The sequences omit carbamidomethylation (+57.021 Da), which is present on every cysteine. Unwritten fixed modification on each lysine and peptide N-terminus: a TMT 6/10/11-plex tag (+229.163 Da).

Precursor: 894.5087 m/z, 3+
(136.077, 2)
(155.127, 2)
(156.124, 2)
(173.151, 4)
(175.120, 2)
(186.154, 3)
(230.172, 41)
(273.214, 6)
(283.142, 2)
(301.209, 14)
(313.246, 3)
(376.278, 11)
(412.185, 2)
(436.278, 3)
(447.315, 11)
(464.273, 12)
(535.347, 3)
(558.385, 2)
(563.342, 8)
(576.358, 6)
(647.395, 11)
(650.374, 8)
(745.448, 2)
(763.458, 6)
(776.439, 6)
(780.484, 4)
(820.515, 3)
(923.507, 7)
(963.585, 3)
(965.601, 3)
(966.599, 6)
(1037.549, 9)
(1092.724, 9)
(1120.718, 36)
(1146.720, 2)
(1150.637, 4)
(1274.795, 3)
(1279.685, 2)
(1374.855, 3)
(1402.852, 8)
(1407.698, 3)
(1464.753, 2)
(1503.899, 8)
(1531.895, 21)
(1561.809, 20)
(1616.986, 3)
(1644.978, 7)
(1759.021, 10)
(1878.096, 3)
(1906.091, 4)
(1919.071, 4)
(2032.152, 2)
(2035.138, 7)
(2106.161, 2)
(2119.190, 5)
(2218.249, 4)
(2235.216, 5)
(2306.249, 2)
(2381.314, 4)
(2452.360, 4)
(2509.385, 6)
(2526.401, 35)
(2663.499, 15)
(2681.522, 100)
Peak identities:
parent 2681.522
cleaved tag 230.172
b6 1120.718
b10 1531.895
y12 1561.809
b1 301.209
b2 464.273
y2 447.315
y1 376.278
y4 647.395
b12 1759.021
y7 1037.549
a6 1092.724
b9 1402.852
b4 650.374
b3 563.342
a10 1503.899
b11 1644.978
y6 923.507
b14 2035.138
y5 776.439
b5 763.458
a1 273.214
y3 576.358
y15 2119.190
b16 2235.216
y13 1919.071
y16 2218.249
y17 2381.314
b13 1906.091
y8 1150.637
a9 1374.855
a11 1616.986
a2 436.278
b8 1274.795
a13 1878.096
a3 535.347
b5-H2O 745.448
internal SLK 558.385
b15 2106.161
internal PGQE 412.185
immonium Y 136.077
internal PGQ 283.142
y11 1464.753
y14 2032.152
y9 1279.685
b17 2306.249
Peptide matches:
* AYVSLKPGQEINFEAEAK (prob. 0.99)
Formula: C114[13C]12H200N25[15N]3O35 | Calculated monoisotopic mass: 2680.5045 Da | Precursor mass error: -0.1 ppm | Explained intensity: 82% | Backbone bonds with an ion: 17 of 17 | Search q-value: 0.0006 | Precursor neutral mass: 2680.504 Da

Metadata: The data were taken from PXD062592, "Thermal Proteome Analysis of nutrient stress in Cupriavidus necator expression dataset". Species: Cupriavidus necator H16. Sample conditions: strain: H16; material: cells. Proteolytic enzyme: trypsin. Recorded on Q Exactive. The peak lists were processed by MaxQuant, which moves fragments of known charge to their 1+ m/z.